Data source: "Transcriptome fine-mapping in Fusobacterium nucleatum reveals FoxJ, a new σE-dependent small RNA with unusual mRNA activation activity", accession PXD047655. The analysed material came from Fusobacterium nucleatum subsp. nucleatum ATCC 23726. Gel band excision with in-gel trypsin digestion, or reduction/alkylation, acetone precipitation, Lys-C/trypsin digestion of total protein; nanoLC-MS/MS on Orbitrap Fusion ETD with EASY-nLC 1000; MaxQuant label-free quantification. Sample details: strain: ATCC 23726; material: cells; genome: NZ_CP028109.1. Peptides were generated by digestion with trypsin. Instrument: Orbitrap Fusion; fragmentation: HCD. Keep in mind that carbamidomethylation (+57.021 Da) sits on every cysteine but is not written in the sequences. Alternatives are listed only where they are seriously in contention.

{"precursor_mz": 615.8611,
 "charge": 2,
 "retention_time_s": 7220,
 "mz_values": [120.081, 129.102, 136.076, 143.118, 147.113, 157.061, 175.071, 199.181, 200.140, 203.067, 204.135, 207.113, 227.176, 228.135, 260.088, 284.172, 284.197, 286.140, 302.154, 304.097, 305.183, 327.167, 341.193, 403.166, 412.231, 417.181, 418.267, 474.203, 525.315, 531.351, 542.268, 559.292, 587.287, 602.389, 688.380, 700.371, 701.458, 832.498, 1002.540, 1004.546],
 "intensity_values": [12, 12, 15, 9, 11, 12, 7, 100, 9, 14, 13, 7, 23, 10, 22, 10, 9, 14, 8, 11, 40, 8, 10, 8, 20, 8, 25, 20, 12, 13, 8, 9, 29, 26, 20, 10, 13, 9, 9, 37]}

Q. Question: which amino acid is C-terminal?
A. K = lysine.

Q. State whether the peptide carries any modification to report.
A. No, none to report.

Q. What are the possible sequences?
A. LLGDMVALITGK (99%)

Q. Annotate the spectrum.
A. 129.102 [y1-H2O] | 147.113 [y1] | 199.181 [a2] | 204.135 [y2] | 227.176 [b2] | 284.197 [b3] | 286.140 [int(LGD)] | 302.154 [int(MVA)] | 304.097 [int(GDM)] | 305.183 [y3] | 403.166 [int(GDMV)] | 417.181 [int(LGDM)] | 418.267 [y4] | 531.351 [y5] | 602.389 [y6] | 700.371 [b7] | 701.458 [y7] | 832.498 [y8] | 1004.546 [y10]
Looks chimeric with: SDGLQNLINSIYIAGHK, 3+, precursor 615.00. Ions: 203.067 [b2] | 260.088 [b3] | 284.172 [y2] | 341.193 [y3] | 412.231 [y4] | 525.315 [y5] | 688.380 [y6] | 1002.540 [y9]